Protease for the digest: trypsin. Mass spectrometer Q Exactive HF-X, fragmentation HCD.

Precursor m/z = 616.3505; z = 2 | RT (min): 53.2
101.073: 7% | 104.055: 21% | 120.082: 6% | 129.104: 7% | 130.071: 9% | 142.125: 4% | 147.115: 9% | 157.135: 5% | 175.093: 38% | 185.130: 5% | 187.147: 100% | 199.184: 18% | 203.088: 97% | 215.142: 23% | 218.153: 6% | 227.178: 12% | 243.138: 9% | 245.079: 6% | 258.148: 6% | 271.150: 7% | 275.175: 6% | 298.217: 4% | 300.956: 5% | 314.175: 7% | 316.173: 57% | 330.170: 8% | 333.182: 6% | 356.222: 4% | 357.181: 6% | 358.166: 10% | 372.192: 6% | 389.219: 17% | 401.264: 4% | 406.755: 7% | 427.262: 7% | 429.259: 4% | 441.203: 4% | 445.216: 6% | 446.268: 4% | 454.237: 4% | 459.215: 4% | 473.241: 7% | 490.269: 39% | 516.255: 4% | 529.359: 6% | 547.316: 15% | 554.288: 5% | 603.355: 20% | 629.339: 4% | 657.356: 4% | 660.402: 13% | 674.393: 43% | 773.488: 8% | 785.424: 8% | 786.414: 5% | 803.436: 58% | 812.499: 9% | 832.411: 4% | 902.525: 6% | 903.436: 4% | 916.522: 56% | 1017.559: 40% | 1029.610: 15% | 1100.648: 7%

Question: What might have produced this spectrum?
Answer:
1) MAILEAITNQK, 0.99

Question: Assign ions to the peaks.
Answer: 101.073 (immonium Q), 104.055 (immonium M), 129.104 (y1-H2O), 147.115 (y1), 157.135 (internal-AI-CO), 175.093 (a2), 185.130 (internal-AI), 199.184 (internal-IL-CO), 203.088 (b2), 227.178 (internal-IL), 243.138 (internal-LE), 258.148 (y2-NH3), 275.175 (y2), 298.217 (internal-AIL), 314.175 (internal-LEA), 316.173 (b3), 356.222 (internal-ILE), 372.192 (y3-NH3), 389.219 (y3), 401.264 (a4), 427.262 (internal-AILE), 429.259 (b4), 473.241 (y4-NH3), 490.269 (y4), 603.355 (y5), 629.339 (b6), 674.393 (y6), 785.424 (y7-H2O), 786.414 (y7-NH3), 803.436 (y7), 916.522 (y8), 1029.610 (y9), 1100.648 (y10)
Apparently also in the isolation window: TIDELITLDAK (2+), giving 215.142 (b2), 218.153 (y2), 330.170 (b3), 333.182 (y3), 446.268 (y4), 459.215 (b4), 547.316 (y5), 660.402 (y6), 773.488 (y7), 1017.559 (y9)